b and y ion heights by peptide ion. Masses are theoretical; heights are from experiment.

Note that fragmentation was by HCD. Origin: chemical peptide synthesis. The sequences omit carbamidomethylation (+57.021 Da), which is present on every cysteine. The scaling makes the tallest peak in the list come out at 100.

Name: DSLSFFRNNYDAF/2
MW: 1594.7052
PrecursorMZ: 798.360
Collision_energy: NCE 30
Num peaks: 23
166.0863 100 y1
203.0663 43 b2
237.1234 62 y2
316.1503 29 b3
352.1503 6 y3
403.1823 30 b4
541.2567 5 b9++
550.2507 4 b5
622.7884 8 b10++
680.3018 6 b11++
697.3304 2 y11++
715.8204 2 b12++
853.4203 17 b7
899.4006 24 y7
967.4632 11 b8
1046.4690 45 y8
1081.5061 34 b9
1193.5375 33 y9
1244.5695 26 b10
1280.5695 51 y10
1359.5964 68 b11
1393.6536 4 y11
1430.6335 16 b12

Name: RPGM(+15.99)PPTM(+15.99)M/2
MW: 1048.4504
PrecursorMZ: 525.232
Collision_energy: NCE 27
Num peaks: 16
150.0583 57 y1
229.6126 1 b4++
254.1611 16 b2
278.1390 7 b5++
297.0937 40 y2
311.1826 2 b3
326.6654 2 b6++
377.1892 10 b7++
398.1414 2 y3
450.7069 59 b8++
458.2180 100 b4
495.1942 7 y4
555.2708 5 b5
592.2469 76 y5
753.3712 45 b7
900.4066 24 b8

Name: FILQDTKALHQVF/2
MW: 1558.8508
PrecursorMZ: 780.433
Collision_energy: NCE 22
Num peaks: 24
166.0863 5 y1
261.1598 19 b2
265.1547 3 y2
374.2438 5 b3
393.2133 7 y3
502.3024 4 b4
530.2722 13 y4
584.3297 7 b10++
593.8144 8 y10++
617.3293 4 b5
643.3562 3 y5
648.3589 72 b11++
650.3564 41 y11++
697.8932 100 b12++
706.8984 3 y12++
714.3933 3 y6
842.4883 3 y7
917.5091 5 b8
943.5359 4 y8
1030.5931 14 b9
1058.5629 8 y9
1167.6521 13 b10
1186.6215 6 y10
1299.7056 6 y11

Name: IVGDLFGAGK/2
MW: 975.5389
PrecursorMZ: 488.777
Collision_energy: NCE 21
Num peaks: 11
204.1343 1 y2
213.1598 36 b2
270.1812 1 b3
332.1928 2 y4
385.2082 2 b4
432.2347 3 y9++
479.2613 3 y5
592.3453 4 y6
707.3723 2 y7
764.3937 100 y8
863.4622 14 y9

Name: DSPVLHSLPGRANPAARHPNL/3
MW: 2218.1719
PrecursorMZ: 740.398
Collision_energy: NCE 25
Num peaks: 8
399.1874 18 b4
512.2715 9 b5
649.3304 9 b6
685.8737 36 y13++
742.4156 27 y14++
785.9317 73 y15++
854.4611 100 y16++
911.0032 27 y17++

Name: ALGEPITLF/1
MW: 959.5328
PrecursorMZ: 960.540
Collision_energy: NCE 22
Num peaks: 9
371.1925 7 b4
380.2180 3 y3
468.2453 4 b5
581.3293 39 b6
590.3548 100 y5
682.3770 41 b7
719.3974 3 y6
776.4189 7 y7
795.4611 84 b8

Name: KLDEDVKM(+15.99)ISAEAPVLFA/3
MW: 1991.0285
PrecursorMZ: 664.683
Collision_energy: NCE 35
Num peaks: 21
237.1234 100 y2
242.1863 5 b2
350.2074 4 y3
357.2133 7 b3
486.2558 5 b4
488.2444 1 b8++
544.7864 2 b9++
546.3286 1 y5
588.3025 3 b10++
623.8210 6 b11++
688.3423 16 b12++
700.3512 15 b6
723.8609 54 b13++
772.3873 28 b14++
821.9214 33 b15++
828.4462 3 b7
878.4635 6 b16++
975.4816 2 b8
1088.5657 3 b9
1375.6774 2 b12
1446.7145 2 b13

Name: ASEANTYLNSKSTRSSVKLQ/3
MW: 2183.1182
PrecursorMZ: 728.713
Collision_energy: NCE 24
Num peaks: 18
147.0764 50 y1
159.0764 25 b2
260.1605 25 y2
288.1190 44 b3
359.1561 25 b4
473.1991 12 b5
503.2880 12 y9++
574.2467 12 b6
610.8515 12 y11++
667.8730 38 y12++
724.4150 81 y13++
805.9467 88 y14++
856.4705 81 y15++
913.4919 100 y16++
949.0105 69 y17++
962.9898 25 b18++
1013.5318 25 y18++
1019.5318 38 b19++

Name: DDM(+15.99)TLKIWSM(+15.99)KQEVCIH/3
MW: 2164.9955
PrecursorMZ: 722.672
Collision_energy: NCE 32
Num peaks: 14
156.0768 100 y1
231.0612 5 b2
269.1608 11 y2
378.0966 8 b3
429.1915 8 y3
457.2317 6 y7++
479.1442 4 b4
528.2599 8 y4
657.3025 9 y5
785.3610 9 y6
787.8945 4 y12++
833.4073 6 b7
913.4560 5 y7
1019.4866 3 b8